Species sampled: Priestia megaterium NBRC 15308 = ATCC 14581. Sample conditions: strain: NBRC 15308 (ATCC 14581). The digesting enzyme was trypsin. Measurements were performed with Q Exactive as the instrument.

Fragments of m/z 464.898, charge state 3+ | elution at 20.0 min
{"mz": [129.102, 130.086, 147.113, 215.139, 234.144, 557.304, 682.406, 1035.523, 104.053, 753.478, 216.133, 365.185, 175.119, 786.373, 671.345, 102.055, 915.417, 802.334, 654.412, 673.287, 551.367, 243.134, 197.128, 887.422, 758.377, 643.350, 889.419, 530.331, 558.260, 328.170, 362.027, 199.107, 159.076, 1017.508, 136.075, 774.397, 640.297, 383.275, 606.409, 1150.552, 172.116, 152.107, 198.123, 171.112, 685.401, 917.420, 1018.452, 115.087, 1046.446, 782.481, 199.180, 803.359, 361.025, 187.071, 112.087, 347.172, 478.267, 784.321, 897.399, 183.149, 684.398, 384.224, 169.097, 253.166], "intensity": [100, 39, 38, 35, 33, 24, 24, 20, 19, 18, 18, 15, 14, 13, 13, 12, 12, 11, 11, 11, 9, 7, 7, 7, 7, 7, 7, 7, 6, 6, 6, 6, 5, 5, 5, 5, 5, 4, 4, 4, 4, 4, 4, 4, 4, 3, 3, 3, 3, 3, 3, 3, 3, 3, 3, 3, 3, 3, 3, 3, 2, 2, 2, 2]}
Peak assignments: {"y1": 147.11, "y2": 234.14, "y3": 365.19, "y4": 478.27, "y9": 1035.52, "y10": 1150.55, "y11++": 640.30, "b2": 243.13, "b8": 915.42, "y1-H2O": 129.10, "y1-NH3": 130.09, "y2-H2O": 216.13, "y3-H2O": 347.17, "y9-H2O": 1017.51, "b8-H2O": 897.40, "a2": 215.14, "a8": 887.42, "E immonium": 102.06, "M immonium": 104.05, "R-NH3 immonium": 112.09}
Shortlist:
  LEDNRESAIMSK (0.99)
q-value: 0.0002
Protein match: DNA polymerase I (polA, A0A0B6AR00)
Protein's organism: Priestia megaterium